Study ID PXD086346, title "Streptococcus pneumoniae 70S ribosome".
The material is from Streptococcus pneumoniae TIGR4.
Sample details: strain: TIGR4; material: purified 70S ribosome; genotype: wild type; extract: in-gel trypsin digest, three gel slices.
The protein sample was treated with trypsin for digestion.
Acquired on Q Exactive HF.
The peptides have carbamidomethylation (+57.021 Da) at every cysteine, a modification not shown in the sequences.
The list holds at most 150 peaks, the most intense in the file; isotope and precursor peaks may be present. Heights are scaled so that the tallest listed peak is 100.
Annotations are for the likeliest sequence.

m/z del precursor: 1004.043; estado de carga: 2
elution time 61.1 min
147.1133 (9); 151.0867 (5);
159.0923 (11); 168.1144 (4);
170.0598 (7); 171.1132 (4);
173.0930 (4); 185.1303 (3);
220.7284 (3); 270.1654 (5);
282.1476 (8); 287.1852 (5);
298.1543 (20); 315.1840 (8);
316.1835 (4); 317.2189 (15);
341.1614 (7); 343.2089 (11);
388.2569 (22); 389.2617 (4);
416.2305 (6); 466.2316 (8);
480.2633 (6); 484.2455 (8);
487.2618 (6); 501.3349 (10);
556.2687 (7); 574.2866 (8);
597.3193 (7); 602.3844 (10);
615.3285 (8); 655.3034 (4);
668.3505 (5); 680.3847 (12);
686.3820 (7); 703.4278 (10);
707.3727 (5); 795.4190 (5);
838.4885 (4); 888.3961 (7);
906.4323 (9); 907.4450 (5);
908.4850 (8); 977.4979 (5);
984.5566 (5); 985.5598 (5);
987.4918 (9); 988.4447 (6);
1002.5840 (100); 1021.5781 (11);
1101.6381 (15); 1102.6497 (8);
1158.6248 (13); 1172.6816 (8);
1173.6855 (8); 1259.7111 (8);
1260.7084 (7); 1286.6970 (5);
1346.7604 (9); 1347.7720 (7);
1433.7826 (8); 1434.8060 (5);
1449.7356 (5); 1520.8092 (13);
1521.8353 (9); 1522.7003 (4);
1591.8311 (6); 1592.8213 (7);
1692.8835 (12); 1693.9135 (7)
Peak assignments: 388.2569 (y4), 298.1543 (b2-NH3), 1101.6381 (y11), 317.2189 (y3), 1520.8092 (y16), 1692.8835 (y18), 159.0923 (imm(W)), 501.3349 (y5), 703.4278 (y7), 602.3844 (y6), 1346.7604 (y14), 147.1133 (y1), 906.4323 (b9), 987.4918 (b10-H2O), 1172.6816 (y12), 315.1840 (b2), 574.2866 (b5), 1102.6497 (y11 isotope), 1433.7826 (y15), 615.3285 (internal-PTTTTL), 1259.7111 (y13), 1173.6855 (y12 isotope), 1260.7084 (y13 isotope), 1347.7720 (y14 isotope), 1592.8213 (y17 isotope), 416.2305 (b3), 487.2618 (b4), 1591.8311 (y17), 985.5598 (y10-NH3), 984.5566 (y10-H2O), 287.1852 (a2), 171.1132 (internal-AV), 389.2617 (y4 isotope), 316.1835 (internal-TTL), 173.0930 (internal-TA)
Putative peptide: KWTASSSSAVPTTTTLAGLK (0.98)
Share of listed intensity explained: 49%; Bond coverage: 14 of 19; Taxon: Streptococcus pneumoniae; Observed mass: 2006.071 Da
Likely also present: GTDASQYQHLLDTVHPAR [z=2] - 343.2089 (y3), 480.2633 (y4), 680.3847 (y6), 908.4850 (y8), 1021.5781 (y9), 1158.6248 (y10), 1286.6970 (y11)